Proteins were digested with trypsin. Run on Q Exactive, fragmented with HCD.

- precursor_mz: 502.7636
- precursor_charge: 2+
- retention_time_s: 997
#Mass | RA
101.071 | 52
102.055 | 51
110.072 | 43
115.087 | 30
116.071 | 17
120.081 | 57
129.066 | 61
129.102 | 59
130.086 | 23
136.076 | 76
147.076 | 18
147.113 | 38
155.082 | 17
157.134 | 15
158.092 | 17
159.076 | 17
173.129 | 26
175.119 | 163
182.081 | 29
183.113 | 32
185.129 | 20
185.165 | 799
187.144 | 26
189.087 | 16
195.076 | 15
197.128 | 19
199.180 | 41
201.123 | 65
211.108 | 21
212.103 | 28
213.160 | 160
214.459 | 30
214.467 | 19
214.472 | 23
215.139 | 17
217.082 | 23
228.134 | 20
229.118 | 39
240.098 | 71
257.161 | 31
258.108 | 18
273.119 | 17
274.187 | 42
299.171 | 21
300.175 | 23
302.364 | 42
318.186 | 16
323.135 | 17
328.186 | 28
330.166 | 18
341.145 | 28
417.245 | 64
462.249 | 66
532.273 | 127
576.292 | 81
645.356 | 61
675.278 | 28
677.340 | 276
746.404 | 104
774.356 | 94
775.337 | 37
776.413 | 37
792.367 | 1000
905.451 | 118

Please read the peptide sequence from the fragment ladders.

Since the precursor at m/z 502.7636 has charge 2+, its neutral mass is 1003.513 Da.

Starting from water plus a proton (19.018), the y series reads from the C-terminus:
y1 175.119: +156.101 = R
y2 274.187: +99.068 = V
y4 462.249: +188.062 = a gap that fits G + M, or S + T (order open)
y5 576.292: +114.043 = N
y6 677.340: +101.048 = T
y7 792.367: +115.027 = D
y8 905.451: +113.084 = L/I
Remaining mass between the last y ion and MH+: 99.07 = V

Series: b; read from: N-terminus; start: a proton (1.007):
b2 213.160: +212.153 = a gap that fits L/I + V (order open)
b3 328.186: +115.026 = D

Result: VLDTN<188.062>VR, incomplete where a mass is shown. Leu and Ile weigh the same, so both are written L.

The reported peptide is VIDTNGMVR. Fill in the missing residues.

- GM: calculated 188.062, observed 188.062
Its calculated mass is 1003.512 Da, and the precursor gives 1003.513.

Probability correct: 0.99
Ion assignments:
- 175.119: y1+
- 274.187: y2+
- 462.249: y4+
- 576.292: y5+
- 677.340: y6+
- 792.367: y7+
- 905.451: y8+
- 213.160: b2+
- 328.186: b3+
- 158.092: y1-NH3+
- 257.161: y2-NH3+
- 330.166: y6-H2O++
- 774.356: y7-H2O+
- 775.337: y7-NH3+
- 185.165: a2+
- 189.087: internal DT-CO
- 201.123: internal ID-CO
- 217.082: internal DT
- 229.118: internal ID
- 273.119: internal TNG